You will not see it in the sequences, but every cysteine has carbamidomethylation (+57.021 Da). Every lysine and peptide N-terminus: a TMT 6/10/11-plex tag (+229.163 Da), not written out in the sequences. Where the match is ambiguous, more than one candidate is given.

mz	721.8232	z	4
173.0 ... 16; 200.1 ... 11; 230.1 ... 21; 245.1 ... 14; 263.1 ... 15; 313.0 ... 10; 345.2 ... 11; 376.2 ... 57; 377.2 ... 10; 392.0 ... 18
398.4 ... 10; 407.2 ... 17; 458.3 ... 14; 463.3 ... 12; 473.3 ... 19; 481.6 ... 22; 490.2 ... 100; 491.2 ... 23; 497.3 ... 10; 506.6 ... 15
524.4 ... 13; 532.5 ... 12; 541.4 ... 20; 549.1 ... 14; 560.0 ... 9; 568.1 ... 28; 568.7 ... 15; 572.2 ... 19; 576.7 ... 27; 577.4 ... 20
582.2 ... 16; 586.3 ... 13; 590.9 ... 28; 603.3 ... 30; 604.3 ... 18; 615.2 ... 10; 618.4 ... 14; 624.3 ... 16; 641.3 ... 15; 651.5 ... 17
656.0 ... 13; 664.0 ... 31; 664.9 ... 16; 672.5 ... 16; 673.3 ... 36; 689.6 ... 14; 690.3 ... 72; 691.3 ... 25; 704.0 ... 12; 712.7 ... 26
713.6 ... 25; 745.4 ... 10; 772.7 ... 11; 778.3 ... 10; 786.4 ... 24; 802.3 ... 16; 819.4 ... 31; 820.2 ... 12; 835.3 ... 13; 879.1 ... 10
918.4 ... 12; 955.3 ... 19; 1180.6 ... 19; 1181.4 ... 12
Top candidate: DINAS[+79.9663]ENGS[+79.9663]VM[+15.9949]DEANLESLNK, probability 98%
PTMs: phosphorylation on S5, phosphorylation on S9 and oxidation on M11
Chemical formula: C106[13C]8H190N28[15N]2O50P2S
Precursor error: -0.5 ppm
Explained intensity: 40%
Cleavages seen: 8 of 20
Species: Homo sapiens
Precursor neutral mass: 2883.264 Da
Fragment ions: 345.2 is b1, 376.2 is y1, 377.2 is y1 13C, 458.3 is b2, 490.2 is y2, 491.2 is y2 13C, 572.2 is b3, 586.3 is y3-NH3, 603.3 is y3, 673.3 is y4-NH3 or y10-NH3++, 690.3 is y4, 691.3 is y4 13C, 802.3 is y5-NH3, 819.4 is y5, 820.2 is y5 13C, 835.3 is b13-H3PO4++, 955.3 is b7-H3PO4

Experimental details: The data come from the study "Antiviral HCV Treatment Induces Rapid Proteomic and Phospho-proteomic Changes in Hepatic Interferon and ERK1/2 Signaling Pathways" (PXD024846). Species: Homo sapiens. The sample: material: liver biopsy; clinical group: chronic hepatitis C virus infection; treatment: before and after direct-acting antiviral therapy mixed in TMT plex. What were the spectra measured on? Orbitrap Fusion. Expect fragment mass errors of up to 0.5 m/z.